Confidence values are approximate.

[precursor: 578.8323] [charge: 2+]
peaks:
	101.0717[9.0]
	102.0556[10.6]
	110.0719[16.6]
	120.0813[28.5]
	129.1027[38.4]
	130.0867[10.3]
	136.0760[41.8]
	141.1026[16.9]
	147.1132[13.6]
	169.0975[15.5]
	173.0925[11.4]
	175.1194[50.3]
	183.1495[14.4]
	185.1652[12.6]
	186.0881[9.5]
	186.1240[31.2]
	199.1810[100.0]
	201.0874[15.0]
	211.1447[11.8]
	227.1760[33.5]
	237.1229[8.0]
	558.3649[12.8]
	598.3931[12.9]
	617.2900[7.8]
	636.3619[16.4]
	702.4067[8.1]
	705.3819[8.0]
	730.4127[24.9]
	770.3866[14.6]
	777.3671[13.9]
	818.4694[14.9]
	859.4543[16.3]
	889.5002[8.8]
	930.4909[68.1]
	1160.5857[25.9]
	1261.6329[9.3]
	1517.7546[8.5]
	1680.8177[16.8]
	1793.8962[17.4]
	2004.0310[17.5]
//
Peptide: LIAEGDAGALVK (probable)
PTMs: none | Chemical formula: C51H89N13O17 | Calculated monoisotopic mass: 1155.6499 Da | Mass error: +0.1 ppm | Explained intensity: 40% | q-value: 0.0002 | From protein: Leucine-rich repeat protein (LRRP) (Tb07.27M11.750, Q57WQ7) | Location: 58-69 | Taxon: Trypanosoma brucei | Order not shown by the fragments: G5-D6, A7-V11
Fragment matches: imm(E) 102.0556; y1-H2O 129.1027; y1-NH3 130.0867; y1 147.1132; a2 199.1810; b2 227.1760; y6 558.3649; y8 730.4127; y9 859.4543; y10 930.4909

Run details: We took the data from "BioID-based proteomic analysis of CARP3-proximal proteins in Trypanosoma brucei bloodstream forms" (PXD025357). The sample is from Trypanosoma brucei. The sample: material: cells; time: bloodstream form. The proteins underwent trypsin digestion. Instrument of acquisition: Q Exactive. Fragments with a clear isotope pattern were recalculated as singly charged ions.